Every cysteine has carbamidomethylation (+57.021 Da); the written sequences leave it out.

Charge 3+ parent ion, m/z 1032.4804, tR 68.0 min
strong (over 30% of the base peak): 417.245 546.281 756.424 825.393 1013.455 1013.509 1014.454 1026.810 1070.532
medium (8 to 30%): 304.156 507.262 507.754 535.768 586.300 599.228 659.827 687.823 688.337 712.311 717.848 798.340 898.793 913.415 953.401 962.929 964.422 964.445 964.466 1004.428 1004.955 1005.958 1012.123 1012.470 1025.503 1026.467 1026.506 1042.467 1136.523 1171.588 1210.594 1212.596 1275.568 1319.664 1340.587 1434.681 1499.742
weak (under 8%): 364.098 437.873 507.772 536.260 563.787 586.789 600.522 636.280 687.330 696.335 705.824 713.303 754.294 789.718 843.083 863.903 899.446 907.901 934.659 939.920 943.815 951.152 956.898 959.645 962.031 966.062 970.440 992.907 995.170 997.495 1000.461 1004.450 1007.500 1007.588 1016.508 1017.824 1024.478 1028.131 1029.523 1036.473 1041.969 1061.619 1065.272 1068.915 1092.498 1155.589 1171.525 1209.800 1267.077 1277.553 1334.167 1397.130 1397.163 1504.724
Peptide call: HCTEALLSLGQYSMADFTGPCPLEIER
Match probability: 99%
Modifications: only the fixed ones; Formula: C133H207N35O44S3; Error: -0.1 ppm; Matched intensity: 51%; Protein match: Probable helicase with zinc finger domain (HELZ, P42694); Protein positions: 28-54; Species: Homo sapiens; Neutral mass: 3094.419 Da; Residues whose order the peaks leave open: H1-A5, G10-Q11, S13-M14, A15-D16, P20-C21, P22-L23, E26-R27
Peak assignments: 304.156: y2; 417.245: y3; 507.262: y8²⁺; 535.768: y9²⁺; 546.281: y4; 586.300: y10²⁺; 599.228: b5; 659.827: y11²⁺; 687.330: b12²⁺; 712.311: b6; 756.424: y6; 825.393: b7; 899.446: y7-NH3; 962.929: b17²⁺; 1004.450: b18-H2O²⁺; 1004.955: b18-NH3²⁺; 1007.500: b9-H2O; 1013.455: b18²⁺; 1013.509: y8; 1025.503: b9; 1026.467: precursor-H2O³⁺; 1026.810: precursor-NH3³⁺; 1041.969: b19²⁺; 1042.467: b19²⁺ isotope; 1070.532: y9; 1092.498: y19²⁺; 1171.588: y10; 1210.594: b11; 1267.077: b23-NH3²⁺; 1275.568: b23²⁺; 1504.724: y13

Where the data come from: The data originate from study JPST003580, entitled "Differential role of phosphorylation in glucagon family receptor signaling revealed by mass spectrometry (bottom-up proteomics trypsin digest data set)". The sample was sourced from Homo sapiens. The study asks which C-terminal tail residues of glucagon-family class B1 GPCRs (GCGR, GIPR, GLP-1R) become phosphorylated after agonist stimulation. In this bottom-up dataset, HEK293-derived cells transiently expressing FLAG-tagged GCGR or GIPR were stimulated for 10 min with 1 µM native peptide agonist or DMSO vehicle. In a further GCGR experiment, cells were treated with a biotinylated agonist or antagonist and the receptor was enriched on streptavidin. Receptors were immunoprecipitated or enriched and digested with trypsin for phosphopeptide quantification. Conditions of this sample: strain: FreeStyle 293-F; material: cells; treatment: biotinylated GCGR antagonist; dose: 1 µM; time: 10 min. enzyme=trypsin.